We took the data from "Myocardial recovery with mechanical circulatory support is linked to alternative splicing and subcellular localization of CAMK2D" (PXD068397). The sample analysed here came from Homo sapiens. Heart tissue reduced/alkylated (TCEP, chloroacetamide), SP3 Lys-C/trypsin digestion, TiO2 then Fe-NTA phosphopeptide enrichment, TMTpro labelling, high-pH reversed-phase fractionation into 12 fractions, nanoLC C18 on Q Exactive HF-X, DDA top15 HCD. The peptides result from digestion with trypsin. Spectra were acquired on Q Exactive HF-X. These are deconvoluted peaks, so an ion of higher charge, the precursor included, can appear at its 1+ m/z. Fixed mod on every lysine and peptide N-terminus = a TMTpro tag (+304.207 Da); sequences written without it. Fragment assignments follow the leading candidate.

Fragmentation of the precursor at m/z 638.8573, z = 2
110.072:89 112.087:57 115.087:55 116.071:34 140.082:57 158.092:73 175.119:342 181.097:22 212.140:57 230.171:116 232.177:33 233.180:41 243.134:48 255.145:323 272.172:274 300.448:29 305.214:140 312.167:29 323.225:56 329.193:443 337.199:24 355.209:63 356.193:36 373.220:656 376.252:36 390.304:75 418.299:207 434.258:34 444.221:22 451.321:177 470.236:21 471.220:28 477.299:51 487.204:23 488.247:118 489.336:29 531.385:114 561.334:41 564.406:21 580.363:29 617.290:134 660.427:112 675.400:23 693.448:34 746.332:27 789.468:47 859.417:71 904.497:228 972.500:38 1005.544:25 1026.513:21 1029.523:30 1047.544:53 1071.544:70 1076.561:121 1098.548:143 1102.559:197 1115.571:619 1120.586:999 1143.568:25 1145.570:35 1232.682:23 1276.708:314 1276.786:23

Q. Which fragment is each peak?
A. 175.119 y1 +R; 272.172 y2 +P; 373.220 y3 +T; 488.247 y4 +D; 617.290 y5 +E; 746.332 y6 +E; 859.417 y7 +L; 418.299 b1 +L; 531.385 b2 +L; 660.427 b3 +E; 789.468 b4 +E; 904.497 b5 +D; 1005.544 b6 +T; 158.092 y1-NH3; 255.145 y2-NH3; 355.209 y3-H2O; 356.193 y3-NH3; 470.236 y4-H2O; 471.220 y4-NH3; 390.304 a1; 1276.708 parent; 487.204 int LEED; 112.087 immonium R-NH3; 305.214 intact tag

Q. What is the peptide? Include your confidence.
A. LLEEDTPR (prob. 0.99)

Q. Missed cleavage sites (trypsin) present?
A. Missed cleavages: none.

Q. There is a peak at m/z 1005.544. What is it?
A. You are looking at b6 at m/z 1005.544, which corresponds to the first 6 residues (LLEEDT), charge 1+.

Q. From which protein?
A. Supervillin (SVIL, O95425), residues 34 to 41.